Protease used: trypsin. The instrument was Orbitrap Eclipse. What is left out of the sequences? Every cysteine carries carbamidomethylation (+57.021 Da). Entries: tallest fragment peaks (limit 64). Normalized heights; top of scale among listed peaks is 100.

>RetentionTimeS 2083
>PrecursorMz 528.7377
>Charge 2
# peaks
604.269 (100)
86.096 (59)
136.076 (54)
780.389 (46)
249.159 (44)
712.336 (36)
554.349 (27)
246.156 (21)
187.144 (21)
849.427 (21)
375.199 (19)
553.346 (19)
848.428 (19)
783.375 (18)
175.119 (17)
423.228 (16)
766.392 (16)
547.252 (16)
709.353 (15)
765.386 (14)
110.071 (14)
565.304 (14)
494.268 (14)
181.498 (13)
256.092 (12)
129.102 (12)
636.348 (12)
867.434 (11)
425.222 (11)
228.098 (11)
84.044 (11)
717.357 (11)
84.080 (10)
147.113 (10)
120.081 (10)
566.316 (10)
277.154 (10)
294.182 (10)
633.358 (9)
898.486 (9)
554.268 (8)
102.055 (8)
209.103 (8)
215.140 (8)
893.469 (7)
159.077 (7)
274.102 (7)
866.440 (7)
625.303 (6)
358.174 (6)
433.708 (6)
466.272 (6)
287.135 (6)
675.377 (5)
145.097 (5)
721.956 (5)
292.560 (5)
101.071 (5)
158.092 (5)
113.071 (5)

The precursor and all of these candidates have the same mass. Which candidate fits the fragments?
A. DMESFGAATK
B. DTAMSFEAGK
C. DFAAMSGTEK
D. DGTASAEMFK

D: DGTASAEMFK.

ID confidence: confident, 99%
What each peak is: [(84.044, "immonium E-H2O"), (84.080, "immonium K-NH3"), (102.055, "immonium E"), (120.081, "immonium F"), (129.102, "y1-H2O"), (147.113, "y1"), (256.092, "b3-H2O"), (274.102, "b3"), (277.154, "y2-NH3"), (294.182, "y2"), (425.222, "y3"), (433.708, "y8-H2O++"), (554.268, "y4"), (625.303, "y5"), (712.336, "y6"), (783.375, "y7")]
Likely interfering peptide: TLAHAAAETLGGDEAR (3+), giving y1 175.119, b2 215.140, y2 246.156, y3 375.199, y5 547.252, y6 604.269, b7 636.348, y7 717.357, b8 765.386, b9 866.440